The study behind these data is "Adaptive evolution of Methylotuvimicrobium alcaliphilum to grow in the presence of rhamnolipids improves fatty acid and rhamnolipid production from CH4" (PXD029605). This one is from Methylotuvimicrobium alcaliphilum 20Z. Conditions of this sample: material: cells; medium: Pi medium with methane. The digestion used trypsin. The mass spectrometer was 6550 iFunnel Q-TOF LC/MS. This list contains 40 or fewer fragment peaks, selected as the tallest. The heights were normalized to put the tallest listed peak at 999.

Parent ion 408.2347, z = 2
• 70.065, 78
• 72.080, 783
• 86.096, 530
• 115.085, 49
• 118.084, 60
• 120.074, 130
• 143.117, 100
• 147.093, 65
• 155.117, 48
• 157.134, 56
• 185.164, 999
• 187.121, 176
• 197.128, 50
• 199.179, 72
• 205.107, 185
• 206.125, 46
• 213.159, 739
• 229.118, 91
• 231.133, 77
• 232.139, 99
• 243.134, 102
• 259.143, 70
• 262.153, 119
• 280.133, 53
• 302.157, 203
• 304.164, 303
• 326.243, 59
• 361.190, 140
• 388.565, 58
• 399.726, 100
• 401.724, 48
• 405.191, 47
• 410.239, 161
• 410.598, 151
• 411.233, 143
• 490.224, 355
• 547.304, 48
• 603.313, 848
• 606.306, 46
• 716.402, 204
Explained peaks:
y2 +GR: 232.14
y4 +EE: 490.22
y5 +I: 603.31
y5^2+: 302.16
y6 +L: 716.40
b2 +VL: 213.16
b3 +I: 326.24
a2: 185.16
parent-NH3^2+: 399.73
internal IE: 243.13
imm V: 72.08
imm L/I: 86.10
Assignment: VLIEEGR
Certainty: very strong, 98%
Modified residues: none; Precursor error: -0.0 ppm; Cleavages seen: 4 of 6; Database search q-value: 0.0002; Stretches of unproven order: G6-R7